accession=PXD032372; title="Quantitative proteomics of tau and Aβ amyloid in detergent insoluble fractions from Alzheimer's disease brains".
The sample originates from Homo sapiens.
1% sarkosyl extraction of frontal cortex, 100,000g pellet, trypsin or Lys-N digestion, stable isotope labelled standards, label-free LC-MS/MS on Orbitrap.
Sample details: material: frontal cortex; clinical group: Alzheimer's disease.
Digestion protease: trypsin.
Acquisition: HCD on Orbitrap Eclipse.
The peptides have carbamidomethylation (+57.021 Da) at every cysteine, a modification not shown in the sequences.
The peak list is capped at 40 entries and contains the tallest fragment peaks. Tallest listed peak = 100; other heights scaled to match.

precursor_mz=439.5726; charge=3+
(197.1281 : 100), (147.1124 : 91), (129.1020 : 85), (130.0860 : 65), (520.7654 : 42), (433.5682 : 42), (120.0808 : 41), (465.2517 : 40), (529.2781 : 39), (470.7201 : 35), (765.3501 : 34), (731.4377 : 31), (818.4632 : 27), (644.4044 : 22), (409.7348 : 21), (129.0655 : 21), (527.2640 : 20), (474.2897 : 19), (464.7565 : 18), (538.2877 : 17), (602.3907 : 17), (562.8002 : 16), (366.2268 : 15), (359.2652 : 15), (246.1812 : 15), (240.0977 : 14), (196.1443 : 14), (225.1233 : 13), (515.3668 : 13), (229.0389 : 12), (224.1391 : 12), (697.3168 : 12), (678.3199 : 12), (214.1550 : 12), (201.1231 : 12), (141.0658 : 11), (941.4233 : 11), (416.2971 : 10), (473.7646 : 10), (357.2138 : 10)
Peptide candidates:
* QLEQSEKDLVK - very strong, 99%
Modified residues: none; Chemical formula: C56H97N15O21; Monoisotopic mass: 1315.6983 Da; Precursor mass error: -1.8 ppm; Share of listed intensity explained: 63%; Bonds covered: 9 of 10; Source protein: Protein RUFY3 (RUFY3, Q7L099); Organism: Homo sapiens; Residues whose order the peaks leave open: Q1-L2
Fragment assignments: 129.1020 is y1-H2O+; 130.0860 is y1-NH3+; 147.1124 is y1+; 214.1550 is a2+; 224.1391 is b2-H2O+; 225.1233 is b2-NH3+; 246.1812 is y2+; 357.2138 is y6-H2O++; 359.2652 is y3+; 409.7348 is y7++; 433.5682 is prec-H2O+++; 464.7565 is y8-H2O++; 465.2517 is y8-NH3++; 470.7201 is b8-H2O++; 473.7646 is y8++; 474.2897 is y4+; 527.2640 is b9-H2O++; 529.2781 is y9-H2O++; 538.2877 is y9++; 602.3907 is y5+; 697.3168 is b6-H2O+; 731.4377 is y6+; 818.4632 is y7+; 941.4233 is b8-NH3+